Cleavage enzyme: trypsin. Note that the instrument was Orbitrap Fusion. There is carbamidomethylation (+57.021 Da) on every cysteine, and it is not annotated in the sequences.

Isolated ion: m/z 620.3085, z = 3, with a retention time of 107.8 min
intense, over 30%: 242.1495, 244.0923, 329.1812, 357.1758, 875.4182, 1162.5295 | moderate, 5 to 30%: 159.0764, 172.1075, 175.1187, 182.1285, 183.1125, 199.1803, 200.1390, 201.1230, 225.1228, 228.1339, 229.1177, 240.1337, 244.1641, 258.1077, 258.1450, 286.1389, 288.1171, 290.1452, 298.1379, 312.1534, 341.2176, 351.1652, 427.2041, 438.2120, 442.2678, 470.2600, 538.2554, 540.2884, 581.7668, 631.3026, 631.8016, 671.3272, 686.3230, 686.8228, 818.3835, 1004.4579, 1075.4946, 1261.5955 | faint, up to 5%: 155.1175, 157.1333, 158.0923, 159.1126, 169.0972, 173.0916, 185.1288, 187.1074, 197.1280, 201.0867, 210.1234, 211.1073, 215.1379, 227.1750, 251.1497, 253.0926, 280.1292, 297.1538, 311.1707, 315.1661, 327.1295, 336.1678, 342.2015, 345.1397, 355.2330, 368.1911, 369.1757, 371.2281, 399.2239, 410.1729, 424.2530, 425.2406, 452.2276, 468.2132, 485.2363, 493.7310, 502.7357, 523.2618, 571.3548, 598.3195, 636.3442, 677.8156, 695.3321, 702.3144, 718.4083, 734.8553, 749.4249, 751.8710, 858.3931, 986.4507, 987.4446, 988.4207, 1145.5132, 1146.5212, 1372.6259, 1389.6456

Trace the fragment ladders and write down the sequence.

At charge 3+, a precursor m/z of 620.3085 gives a neutral mass of 1857.904 Da.

y-ion ladder, read starting at the C-terminus, from H2O plus a proton (19.018):
y1 175.1187: +156.1009 = R
y2 290.1452: +115.0265 = D
y3 427.2041: +137.0589 = H
y4 540.2884: +113.0843 = L/I
y5 671.3272: +131.0388 = M
y7 875.4182: +204.0910 = a gap that could be F + G
y8 1004.4579: +129.0397 = E
y9 1075.4946: +71.0367 = A
y10 1162.5295: +87.0349 = S
y11 1261.5955: +99.0660 = V
y12 1389.6456: +128.0501 = Q
Delta mass, final y ion to intact peptide (MH+): 469.27 = a gap of unknown composition

Reading the b ions from the N-terminus, with a proton (1.007) as the start:
b 244.0923: +243.0850 = a gap that could be D + Q, or E + N, or G + W
b 357.1758: +113.0835 = L/I
b 470.2600: +113.0842 = L/I
b 598.3195: +128.0595 = Q

Combined: [gap 243.0850]LLQVSAE[gap 204.0910]MLHDR. These steps give only the mass of each gap. Any L could be I.

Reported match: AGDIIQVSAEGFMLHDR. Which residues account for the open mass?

243.0850 Da is AGD, whose residues add up to 243.086.
204.0910 Da is GF, whose residues add up to 204.090.
Total: 1857.904 Da calculated, 1857.904 Da from the precursor.

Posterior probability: 99%
Peak assignments:
* 175.1187 = y1
* 290.1452 = y2
* 427.2041 = y3
* 540.2884 = y4
* 671.3272 = y5
* 336.1678 = y5++
* 875.4182 = y7
* 438.2120 = y7++
* 1004.4579 = y8
* 502.7357 = y8++
* 1075.4946 = y9
* 538.2554 = y9++
* 1162.5295 = y10
* 581.7668 = y10++
* 1261.5955 = y11
* 631.3026 = y11++
* 1389.6456 = y12
* 695.3321 = y12++
* 751.8710 = y13++
* 244.0923 = b3
* 357.1758 = b4
* 470.2600 = b5
* 598.3195 = b6
* 158.0923 = y1-NH3
* 410.1729 = y3-NH3
* 523.2618 = y4-NH3
* 858.3931 = y7-NH3
* 986.4507 = y8-H2O
* 493.7310 = y8-H2O++
* 1372.6259 = y12-NH3
* 686.3230 = y12-H2O++
* 686.8228 = y12-NH3++
* 329.1812 = a4
* 442.2678 = a5
* 159.0764 = internal-SA
* 159.1126 = internal-VS-CO
* 169.0972 = internal-VS-H2O
* 173.0916 = internal-AE-CO
* 187.1074 = internal-VS
* 199.1803 = internal-II-CO
* 200.1390 = internal-QV-CO
* 201.0867 = internal-AE
* 201.1230 = internal-DI-CO
* 227.1750 = internal-II
* 228.1339 = internal-QV
* 229.1177 = internal-DI
* 240.1337 = internal-VSA-H2O
* 242.1495 = internal-IQ
* 251.1497 = internal-LH
* 253.0926 = internal-HD
* 258.1077 = internal-AEG
* 258.1450 = internal-VSA
* 286.1389 = internal-GDI
* 288.1171 = internal-SAE
* 297.1538 = internal-QVS-H2O
* 315.1661 = internal-QVS
* 341.2176 = internal-IQV
* 342.2015 = internal-DII
* 345.1397 = internal-SAEG
* 355.2330 = internal-IIQ
* 399.2239 = internal-GDII
* 631.8016 = y11++ M+1